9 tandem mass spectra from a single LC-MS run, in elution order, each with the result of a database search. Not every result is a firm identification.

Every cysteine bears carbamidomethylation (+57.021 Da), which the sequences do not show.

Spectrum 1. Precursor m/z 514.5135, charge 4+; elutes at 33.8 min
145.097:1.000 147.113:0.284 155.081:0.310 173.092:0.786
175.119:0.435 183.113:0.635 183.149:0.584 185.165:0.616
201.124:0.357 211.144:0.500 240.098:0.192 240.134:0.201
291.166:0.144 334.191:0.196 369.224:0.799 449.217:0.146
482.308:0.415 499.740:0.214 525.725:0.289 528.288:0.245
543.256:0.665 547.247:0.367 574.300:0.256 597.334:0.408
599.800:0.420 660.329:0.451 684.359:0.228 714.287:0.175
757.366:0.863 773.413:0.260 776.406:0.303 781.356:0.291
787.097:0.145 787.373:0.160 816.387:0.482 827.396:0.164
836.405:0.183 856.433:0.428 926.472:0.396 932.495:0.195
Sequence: TAPLVGSTELSTDDRAHQR selected as M+1 (confidence 0.90)
Molecular formula: C84H140N28O32 | Calculated mass: 2053.0188 Da | Species: Dicentrarchus labrax
Interpreted peaks: 145.097: a2, 155.081: b2-H2O, 173.092: b2, 175.119: y1, 334.191: y5++, 449.217: y7++, 499.740: y8++, 543.256: y9++, 599.800: y10++, 827.396: y15-H2O++, 836.405: y15++, 856.433: b9

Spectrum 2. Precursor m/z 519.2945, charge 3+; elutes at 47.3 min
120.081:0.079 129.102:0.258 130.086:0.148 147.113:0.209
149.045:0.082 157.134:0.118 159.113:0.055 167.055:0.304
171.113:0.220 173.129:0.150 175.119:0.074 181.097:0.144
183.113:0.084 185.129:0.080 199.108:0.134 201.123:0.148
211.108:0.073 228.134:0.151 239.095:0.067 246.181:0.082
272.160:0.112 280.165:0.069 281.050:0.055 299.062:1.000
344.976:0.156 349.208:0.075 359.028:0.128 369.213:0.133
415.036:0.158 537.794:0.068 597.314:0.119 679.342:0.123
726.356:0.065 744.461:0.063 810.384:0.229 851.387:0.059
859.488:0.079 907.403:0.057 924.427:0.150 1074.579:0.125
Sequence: PTVAISQDGDKVVVK (confidence 0.99)
Molecular formula: C68H118N18O23 | Calculated mass: 1554.8617 Da | Species: Dicentrarchus labrax
Interpreted peaks: 129.102: y1-H2O, 130.086: y1-NH3, 147.113: y1, 171.113: a2, 173.129: y3++, 181.097: b2-H2O, 199.108: b2, 246.181: y2, 272.160: internal TVA, 280.165: b3-H2O, 369.213: b4, 537.794: y10++, 597.314: b12-H2O++, 744.461: y7, 859.488: y8, 1074.579: y10

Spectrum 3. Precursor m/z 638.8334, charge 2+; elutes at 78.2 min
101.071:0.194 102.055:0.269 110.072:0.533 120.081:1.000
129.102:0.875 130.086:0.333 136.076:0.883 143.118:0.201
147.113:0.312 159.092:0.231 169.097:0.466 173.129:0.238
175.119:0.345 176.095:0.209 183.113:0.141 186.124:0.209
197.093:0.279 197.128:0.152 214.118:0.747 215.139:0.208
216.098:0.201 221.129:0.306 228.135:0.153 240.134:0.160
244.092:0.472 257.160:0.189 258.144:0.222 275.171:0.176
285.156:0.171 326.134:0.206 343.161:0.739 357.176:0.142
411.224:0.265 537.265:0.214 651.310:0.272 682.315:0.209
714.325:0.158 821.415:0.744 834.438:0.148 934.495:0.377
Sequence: VNELGLNFN[+0.9840]QK (confidence 0.95)
Molecular formula: C56H89N15O19 | Calculated mass: 1275.6459 Da | Species: Dicentrarchus labrax
Interpreted peaks: 101.071: immonium Q, 102.055: immonium E, 120.081: immonium F, 129.102: y1-H2O, 130.086: y1-NH3, 147.113: y1, 186.124: a2, 197.093: b2-NH3, 214.118: b2, 216.098: internal NE-CO, 228.135: internal LN, 244.092: internal NE, 257.160: y2-H2O, 258.144: y2-NH3, 275.171: y2, 285.156: internal GLN, 326.134: b3-NH3, 343.161: b3, 357.176: internal NEL, 537.265: y4, 651.310: y5, 821.415: y7, 934.495: y8

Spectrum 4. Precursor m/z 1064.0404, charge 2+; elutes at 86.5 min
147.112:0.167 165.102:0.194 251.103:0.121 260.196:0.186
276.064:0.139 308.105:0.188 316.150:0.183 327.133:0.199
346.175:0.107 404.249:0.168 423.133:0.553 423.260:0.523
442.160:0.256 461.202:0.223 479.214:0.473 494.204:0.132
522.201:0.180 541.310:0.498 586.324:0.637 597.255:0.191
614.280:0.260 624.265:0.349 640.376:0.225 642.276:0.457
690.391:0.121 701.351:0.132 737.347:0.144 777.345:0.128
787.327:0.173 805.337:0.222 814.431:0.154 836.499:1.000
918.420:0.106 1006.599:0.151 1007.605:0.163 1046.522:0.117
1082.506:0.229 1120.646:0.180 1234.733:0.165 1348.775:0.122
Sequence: FCDVEQNLNGIPVVHSGLK selected as M+1 (confidence 0.98)
Molecular formula: C93H148N26O29S | Calculated mass: 2125.0626 Da | Species: Dicentrarchus labrax
Interpreted peaks: 147.112: y1, 260.196: y2, 308.105: b2, 404.249: y4, 423.133: b3, 494.204: a4, 522.201: b4, 541.310: y5, 640.376: y6, 836.499: y8, 1006.599: y10, 1007.605: y10 M+1, 1120.646: y11

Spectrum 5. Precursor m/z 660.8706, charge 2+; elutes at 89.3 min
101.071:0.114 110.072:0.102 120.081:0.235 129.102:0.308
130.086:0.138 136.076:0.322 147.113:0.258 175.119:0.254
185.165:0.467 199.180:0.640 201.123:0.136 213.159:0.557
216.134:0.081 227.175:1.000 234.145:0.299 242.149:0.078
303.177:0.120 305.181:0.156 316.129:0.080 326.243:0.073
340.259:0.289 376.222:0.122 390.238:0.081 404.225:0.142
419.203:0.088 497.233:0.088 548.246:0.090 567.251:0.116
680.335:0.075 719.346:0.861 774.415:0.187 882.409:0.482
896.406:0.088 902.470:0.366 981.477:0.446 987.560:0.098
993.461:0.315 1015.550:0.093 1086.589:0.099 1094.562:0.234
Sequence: RFDELLQLASK selected as M+1 (confidence 0.99)
Molecular formula: C59H98N16O18 | Calculated mass: 1318.7245 Da | Species: Dicentrarchus labrax
Interpreted peaks: 101.071: immonium Q, 120.081: immonium F, 129.102: y1-H2O, 130.086: y1-NH3, 147.113: y1, 216.134: y2-H2O, 234.145: y2, 305.181: y3, 419.203: b3, 548.246: b4, 774.415: b6, 902.470: b7, 987.560: a8, 1015.550: b8, 1086.589: b9

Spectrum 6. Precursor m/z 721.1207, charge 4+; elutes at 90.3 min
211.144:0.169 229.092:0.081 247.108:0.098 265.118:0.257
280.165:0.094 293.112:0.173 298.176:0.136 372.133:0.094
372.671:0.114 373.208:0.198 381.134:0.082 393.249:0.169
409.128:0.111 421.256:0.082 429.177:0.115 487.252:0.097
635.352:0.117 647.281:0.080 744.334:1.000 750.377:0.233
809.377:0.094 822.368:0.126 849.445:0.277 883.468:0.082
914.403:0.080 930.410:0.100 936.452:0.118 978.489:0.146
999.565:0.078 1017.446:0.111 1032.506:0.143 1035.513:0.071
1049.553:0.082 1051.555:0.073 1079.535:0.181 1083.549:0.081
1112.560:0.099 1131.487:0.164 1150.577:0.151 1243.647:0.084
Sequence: CQ[-17.0265]HSLGRPLPLKAPLVNSWPCNPEK (confidence 0.40); else something unlisted (confidence 0.60)
Interpreted peaks: 372.133: internal PCN, 372.671: y6++, 373.208: y3, 381.134: a3, 409.128: b3, 487.252: y4, 647.281: y5, 744.334: y6, 822.368: b7, 930.410: y7, 1017.446: y8, 1032.506: b9, 1131.487: y9

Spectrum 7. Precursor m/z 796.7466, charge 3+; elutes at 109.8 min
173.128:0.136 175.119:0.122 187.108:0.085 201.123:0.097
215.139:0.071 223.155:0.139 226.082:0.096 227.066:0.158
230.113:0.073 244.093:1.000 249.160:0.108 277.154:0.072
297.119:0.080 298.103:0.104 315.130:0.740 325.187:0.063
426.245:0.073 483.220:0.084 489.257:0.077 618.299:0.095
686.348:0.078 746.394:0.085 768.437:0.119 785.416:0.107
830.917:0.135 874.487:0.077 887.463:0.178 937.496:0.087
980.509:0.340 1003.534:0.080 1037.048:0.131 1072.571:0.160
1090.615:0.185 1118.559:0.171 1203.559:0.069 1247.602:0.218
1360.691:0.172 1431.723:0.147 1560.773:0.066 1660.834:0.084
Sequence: DQAISVLTQAIEDEKKEQWR selected as M+1 (confidence 0.99)
Molecular formula: C103H167N29O36 | Calculated mass: 2386.2129 Da | Species: Dicentrarchus labrax
Interpreted peaks: 173.128: internal IS-CO, 175.119: y1, 187.108: internal SV, 201.123: internal IS, 215.139: internal LT, 226.082: b2-H2O, 227.066: b2-NH3, 230.113: internal TQ, 244.093: b2, 297.119: b3-H2O, 298.103: b3-NH3, 315.130: b3, 489.257: y3, 618.299: y4, 746.394: y5, 830.917: y13++, 874.487: y6, 887.463: y14++, 980.509: y16++, 1003.534: y7, 1037.048: y17++, 1072.571: y18++, 1118.559: y8, 1247.602: y9, 1360.691: y10, 1431.723: y11, 1660.834: y13

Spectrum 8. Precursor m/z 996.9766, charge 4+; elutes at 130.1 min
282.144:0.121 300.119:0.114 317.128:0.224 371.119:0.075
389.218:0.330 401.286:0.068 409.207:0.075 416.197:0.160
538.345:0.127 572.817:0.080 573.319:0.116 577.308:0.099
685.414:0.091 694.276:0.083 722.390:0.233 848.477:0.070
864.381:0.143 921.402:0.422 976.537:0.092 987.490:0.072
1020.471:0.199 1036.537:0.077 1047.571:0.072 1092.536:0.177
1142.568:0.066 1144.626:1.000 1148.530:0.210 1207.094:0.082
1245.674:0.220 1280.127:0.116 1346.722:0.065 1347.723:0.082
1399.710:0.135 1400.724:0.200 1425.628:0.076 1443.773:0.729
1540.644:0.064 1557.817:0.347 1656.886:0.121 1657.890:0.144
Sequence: FLQMCDSKEEGVDGDTVNMAVVNPTTPAQYFHLLR selected as M+2 (confidence 0.90)
Molecular formula: C173H268N46O56S3 | Calculated mass: 3981.8699 Da
Interpreted peaks: 317.128: internal NMA, 389.218: b3, 401.286: y3, 416.197: internal VNMA, 538.345: y4, 572.817: y9++, 573.319: y9++ M+1, 685.414: y5, 722.390: y12++, 848.477: y6, 976.537: y7, 1036.537: y18++, 1047.571: y8, 1144.626: y9, 1245.674: y10, 1280.127: y23++, 1346.722: y11, 1347.723: y11 M+1, 1443.773: y12, 1557.817: y13, 1656.886: y14, 1657.890: y14 M+1

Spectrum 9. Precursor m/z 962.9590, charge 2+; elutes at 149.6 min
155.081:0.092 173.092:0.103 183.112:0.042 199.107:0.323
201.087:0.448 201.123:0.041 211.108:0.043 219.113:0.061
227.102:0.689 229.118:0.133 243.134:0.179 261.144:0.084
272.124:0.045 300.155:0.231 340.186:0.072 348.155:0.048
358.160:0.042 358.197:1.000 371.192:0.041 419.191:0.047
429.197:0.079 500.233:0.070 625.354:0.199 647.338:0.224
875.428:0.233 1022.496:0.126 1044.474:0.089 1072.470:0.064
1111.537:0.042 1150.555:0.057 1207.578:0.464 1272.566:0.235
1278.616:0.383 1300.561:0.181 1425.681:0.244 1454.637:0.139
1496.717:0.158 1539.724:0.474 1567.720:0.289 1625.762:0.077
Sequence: no reliable match

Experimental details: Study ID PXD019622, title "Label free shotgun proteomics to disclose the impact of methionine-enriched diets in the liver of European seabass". Derived from Dicentrarchus labrax. Recorded for this sample: material: liver; time: 85 days of feeding. Digested with trypsin. The mass spectrometer was Q Exactive.